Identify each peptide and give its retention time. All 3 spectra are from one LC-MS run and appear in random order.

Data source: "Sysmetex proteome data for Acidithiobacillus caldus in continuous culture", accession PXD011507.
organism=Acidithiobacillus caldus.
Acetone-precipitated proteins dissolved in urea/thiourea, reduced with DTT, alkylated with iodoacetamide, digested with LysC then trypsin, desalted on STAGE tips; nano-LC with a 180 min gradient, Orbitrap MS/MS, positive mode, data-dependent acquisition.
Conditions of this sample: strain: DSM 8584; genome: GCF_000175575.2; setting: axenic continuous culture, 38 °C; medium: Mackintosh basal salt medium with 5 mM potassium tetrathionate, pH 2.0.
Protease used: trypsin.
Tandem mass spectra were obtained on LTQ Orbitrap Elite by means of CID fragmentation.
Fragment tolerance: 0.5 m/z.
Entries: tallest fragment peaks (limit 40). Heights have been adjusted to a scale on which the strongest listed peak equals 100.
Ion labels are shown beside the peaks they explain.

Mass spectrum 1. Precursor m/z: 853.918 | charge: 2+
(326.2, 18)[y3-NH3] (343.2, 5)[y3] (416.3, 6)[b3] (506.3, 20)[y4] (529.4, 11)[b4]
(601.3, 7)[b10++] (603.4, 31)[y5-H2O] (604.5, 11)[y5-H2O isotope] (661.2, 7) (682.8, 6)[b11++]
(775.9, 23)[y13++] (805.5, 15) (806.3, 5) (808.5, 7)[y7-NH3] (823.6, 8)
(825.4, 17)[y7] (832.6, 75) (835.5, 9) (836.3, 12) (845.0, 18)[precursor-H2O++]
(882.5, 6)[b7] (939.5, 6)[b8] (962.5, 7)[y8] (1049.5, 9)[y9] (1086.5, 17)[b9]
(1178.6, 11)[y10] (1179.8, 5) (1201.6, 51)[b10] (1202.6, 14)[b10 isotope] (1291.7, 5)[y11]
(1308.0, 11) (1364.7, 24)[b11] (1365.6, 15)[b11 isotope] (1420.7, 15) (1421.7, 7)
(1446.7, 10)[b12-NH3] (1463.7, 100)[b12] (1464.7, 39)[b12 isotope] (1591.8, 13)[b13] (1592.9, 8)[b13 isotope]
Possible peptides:
1) (carb)-IMQLESHGFDYVKP (highly likely)
tR = 66.1 min

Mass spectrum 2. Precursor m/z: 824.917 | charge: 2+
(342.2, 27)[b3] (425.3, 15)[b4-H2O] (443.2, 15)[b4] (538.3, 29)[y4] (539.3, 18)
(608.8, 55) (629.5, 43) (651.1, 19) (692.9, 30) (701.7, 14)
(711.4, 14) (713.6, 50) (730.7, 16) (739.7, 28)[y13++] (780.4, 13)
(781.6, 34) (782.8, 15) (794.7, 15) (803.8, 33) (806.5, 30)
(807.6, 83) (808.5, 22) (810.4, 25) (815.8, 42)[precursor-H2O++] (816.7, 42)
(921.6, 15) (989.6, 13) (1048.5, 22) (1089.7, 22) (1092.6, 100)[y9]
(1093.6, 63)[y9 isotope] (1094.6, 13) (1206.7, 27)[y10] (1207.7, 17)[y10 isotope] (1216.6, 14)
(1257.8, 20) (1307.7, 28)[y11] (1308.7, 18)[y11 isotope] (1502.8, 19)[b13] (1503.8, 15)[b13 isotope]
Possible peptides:
1) (carb)-QAVTNPENTIYEVK (highly likely)
tR = 48.7 min

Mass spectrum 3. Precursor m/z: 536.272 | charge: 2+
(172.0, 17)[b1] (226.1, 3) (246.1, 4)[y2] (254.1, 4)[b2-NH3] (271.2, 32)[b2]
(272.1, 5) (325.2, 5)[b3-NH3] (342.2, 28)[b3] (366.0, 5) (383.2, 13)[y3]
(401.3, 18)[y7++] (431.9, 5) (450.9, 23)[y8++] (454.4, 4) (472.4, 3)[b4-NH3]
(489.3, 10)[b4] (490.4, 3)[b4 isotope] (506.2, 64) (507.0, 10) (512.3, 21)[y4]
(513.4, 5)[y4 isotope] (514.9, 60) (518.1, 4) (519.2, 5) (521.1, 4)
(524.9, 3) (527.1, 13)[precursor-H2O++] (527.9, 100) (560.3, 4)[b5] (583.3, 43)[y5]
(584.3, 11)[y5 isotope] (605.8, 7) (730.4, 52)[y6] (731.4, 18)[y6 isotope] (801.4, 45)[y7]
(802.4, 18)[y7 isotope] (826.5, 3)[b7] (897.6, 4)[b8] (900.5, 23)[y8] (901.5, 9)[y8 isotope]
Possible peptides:
1) (carb)-QVAFAEHAR (highly likely)
tR = 34.8 min